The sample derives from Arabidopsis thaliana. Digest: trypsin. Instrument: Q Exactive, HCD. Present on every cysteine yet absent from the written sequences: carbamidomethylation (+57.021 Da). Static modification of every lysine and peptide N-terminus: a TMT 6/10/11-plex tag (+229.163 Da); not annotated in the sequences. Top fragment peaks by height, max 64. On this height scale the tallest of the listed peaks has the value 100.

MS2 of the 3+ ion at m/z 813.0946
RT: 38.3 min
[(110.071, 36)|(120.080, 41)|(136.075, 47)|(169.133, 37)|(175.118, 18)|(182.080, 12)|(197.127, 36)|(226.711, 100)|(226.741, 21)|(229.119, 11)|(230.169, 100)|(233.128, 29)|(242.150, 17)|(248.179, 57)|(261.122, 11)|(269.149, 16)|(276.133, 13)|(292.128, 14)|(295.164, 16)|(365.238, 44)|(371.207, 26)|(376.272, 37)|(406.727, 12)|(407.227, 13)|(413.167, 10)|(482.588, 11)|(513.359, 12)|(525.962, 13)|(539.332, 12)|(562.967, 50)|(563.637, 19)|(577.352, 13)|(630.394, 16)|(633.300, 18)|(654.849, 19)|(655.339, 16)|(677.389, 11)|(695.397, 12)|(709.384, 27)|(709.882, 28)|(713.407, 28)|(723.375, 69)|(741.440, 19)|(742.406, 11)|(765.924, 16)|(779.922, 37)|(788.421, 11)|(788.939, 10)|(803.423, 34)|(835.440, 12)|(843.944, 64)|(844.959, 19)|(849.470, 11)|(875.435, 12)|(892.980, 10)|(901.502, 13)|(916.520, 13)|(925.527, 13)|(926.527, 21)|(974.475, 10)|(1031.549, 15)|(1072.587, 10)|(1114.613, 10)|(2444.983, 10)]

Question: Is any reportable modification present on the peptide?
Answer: No, nothing to report.

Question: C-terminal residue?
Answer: That is tyrosine (Y).

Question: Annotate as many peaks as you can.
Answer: 110.071 -> immonium H; 136.075 -> immonium Y; 182.080 -> y1; 230.169 -> whole tag; 295.164 -> y2; 513.359 -> b3; 654.849 -> b10++; 655.339 -> b10++ isotope; 723.375 -> b11++; 779.922 -> b12++; 835.440 -> b13-NH3++; 843.944 -> b13++; 901.502 -> b6; 1114.613 -> b8

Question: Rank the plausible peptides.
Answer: LGLVECVNHGHLQPYPVLY
Est. probability: 99%
Runners-up: none found

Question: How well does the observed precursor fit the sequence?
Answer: Theory gives m/z 813.1015; the error is then -8.5 ppm.

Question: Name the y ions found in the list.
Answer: y1 and y2.

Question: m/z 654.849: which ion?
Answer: The annotation at m/z 654.849 is b10++, which stands for the first 10 residues (LGLVECVNHG), charge 2+.

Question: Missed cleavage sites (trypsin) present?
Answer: Zero.